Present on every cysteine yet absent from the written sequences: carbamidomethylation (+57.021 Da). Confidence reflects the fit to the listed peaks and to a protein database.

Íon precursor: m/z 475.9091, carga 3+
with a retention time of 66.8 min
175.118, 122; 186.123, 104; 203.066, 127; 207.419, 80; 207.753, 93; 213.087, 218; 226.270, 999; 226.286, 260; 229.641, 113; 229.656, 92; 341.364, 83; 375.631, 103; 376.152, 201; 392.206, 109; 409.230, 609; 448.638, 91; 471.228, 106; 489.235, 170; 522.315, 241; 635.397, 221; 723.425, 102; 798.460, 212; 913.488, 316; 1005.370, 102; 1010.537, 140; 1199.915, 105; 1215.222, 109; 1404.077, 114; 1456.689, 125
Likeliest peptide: SDNVPDYLIPHR
Confidence: 99%
Could also be: -
Modified residues: none
Calculated mass: 1424.7048 Da
Measured neutral mass: 1424.705 Da
Fragment ions: 409.230 = y3 | 913.488 = y7 | 522.315 = y4 | 635.397 = y5 | 798.460 = y6 | 376.152 = PDY internal | 489.235 = PDYL internal | 1010.537 = y8 | 203.066 = b2 | 175.118 = y1 | 392.206 = y3-NH3

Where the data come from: Species listed for the study: Synechocystis sp. PCC 6803 and Chlamydomonas reinhardtii. Sample details: extract: co-immunoprecipitation eluate, in-gel trypsin digest. Digested with trypsin. Fragmented using HCD.